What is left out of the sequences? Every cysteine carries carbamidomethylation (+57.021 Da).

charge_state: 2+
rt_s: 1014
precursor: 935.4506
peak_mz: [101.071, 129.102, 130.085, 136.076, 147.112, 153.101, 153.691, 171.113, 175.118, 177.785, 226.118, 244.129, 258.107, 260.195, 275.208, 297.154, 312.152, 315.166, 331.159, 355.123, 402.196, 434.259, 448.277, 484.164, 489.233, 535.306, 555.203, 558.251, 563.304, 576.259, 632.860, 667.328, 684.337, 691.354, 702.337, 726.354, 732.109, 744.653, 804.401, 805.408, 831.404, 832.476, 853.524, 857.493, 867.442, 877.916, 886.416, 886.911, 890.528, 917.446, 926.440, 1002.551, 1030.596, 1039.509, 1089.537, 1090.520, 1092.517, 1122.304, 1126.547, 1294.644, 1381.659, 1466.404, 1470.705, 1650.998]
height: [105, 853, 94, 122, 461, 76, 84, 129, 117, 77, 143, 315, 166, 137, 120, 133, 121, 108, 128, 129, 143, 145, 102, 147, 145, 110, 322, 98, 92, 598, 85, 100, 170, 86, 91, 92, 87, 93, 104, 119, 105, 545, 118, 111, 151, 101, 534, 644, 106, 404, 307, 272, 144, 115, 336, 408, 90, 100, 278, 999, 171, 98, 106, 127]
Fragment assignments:
| m/z | ion |
|---|---|
| 129.10 | y1-H2O |
| 130.09 | y1-NH3 |
| 147.11 | y1 |
| 226.12 | b2-H2O |
| 244.13 | b2 |
| 260.20 | y2 |
| 297.15 | b3-H2O |
| 315.17 | b3 |
| 331.16 | int. ASTA |
| 402.20 | b4 |
| 448.28 | y4 |
| 489.23 | b5 |
| 535.31 | y5 |
| 558.25 | b6-H2O |
| 576.26 | b6 |
| 691.35 | y15++ |
| 726.35 | b8-H2O |
| 867.44 | y9 |
| 926.44 | p-H2O++ |
| 1039.51 | y11 |
| 1090.52 | b12 |
| 1126.55 | y12 |
| 1294.64 | y14 |
| 1381.66 | y15 |
Peptide call: KDASSSPASTASSASSTSLK (almost certain)
Calculated monoisotopic mass: 1868.8963 Da; Mass error: -5.2 ppm; Matched intensity: 48%; Source protein: Transducin-like enhancer protein 1 (TLE1, Q04724); Protein's organism: Homo sapiens; Observed mass: 1868.887 Da

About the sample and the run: Species: Homo sapiens. Sample details: run type: fraction series; strain: MHCC97H; material: cells; health: hepatocellular carcinoma; method: Q Exactive, data-dependent LC-MS/MS. Dissociation method: HCD.